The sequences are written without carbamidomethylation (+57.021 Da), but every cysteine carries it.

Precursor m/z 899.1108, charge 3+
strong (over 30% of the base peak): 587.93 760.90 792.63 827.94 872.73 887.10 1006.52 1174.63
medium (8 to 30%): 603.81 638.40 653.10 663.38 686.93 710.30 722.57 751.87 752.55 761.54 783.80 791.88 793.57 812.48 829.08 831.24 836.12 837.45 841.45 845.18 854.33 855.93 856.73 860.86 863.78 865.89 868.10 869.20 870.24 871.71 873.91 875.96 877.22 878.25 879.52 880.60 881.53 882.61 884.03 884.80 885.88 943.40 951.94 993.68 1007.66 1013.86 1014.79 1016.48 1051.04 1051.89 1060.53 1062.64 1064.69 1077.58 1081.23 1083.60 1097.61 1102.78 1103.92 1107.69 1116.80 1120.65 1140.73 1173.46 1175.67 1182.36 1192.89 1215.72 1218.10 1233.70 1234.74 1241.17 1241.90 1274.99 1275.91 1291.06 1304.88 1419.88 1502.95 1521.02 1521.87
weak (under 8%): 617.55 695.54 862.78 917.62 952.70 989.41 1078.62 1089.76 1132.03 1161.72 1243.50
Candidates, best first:
#1 ELLNTLADHLLAN[Deamidated]TPADVEEAMGQK selected as M+1 (probable)
Molecular formula: C115H188N30O42S | Calculated monoisotopic mass: 2693.3218 Da | Matched intensity: 35% | Backbone bonds with an ion: 13 of 24 | Species: Bacillus subtilis | Neutral mass: 2694.311 Da (M+1 peak)
Ions assigned: y11 = 1174.63; y11++ = 587.93; y7 = 792.63; b14++ = 760.90; y9 = 1006.52; b11 = 1233.70; b22++ = 1182.36; y11 iso1 = 1175.67; b21++ = 1116.80; b14 = 1521.02; b12 = 1304.88; y6 = 663.38; y10 = 1077.58; b11 iso1 = 1234.74; y12++ = 638.40; b13 = 1419.88; b10 = 1120.65; b12++ = 653.10; y7 iso1 = 793.57; b20++ = 1081.23; b11-H2O = 1215.72; b14 iso1 = 1521.87; y20++ = 1062.64; y10 iso1 = 1078.62; b11++ = 617.55

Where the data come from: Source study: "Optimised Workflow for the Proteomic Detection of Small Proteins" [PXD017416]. This sample is of Bacillus subtilis subsp. subtilis str. 168 origin. The sample: strain: 168 trp+; material: cells (intracellular proteins); extract: Lys-C digest; method: LTQ Orbitrap Elite, CID. The fragmentation method was CID. Expect fragment mass errors of up to 0.5 m/z.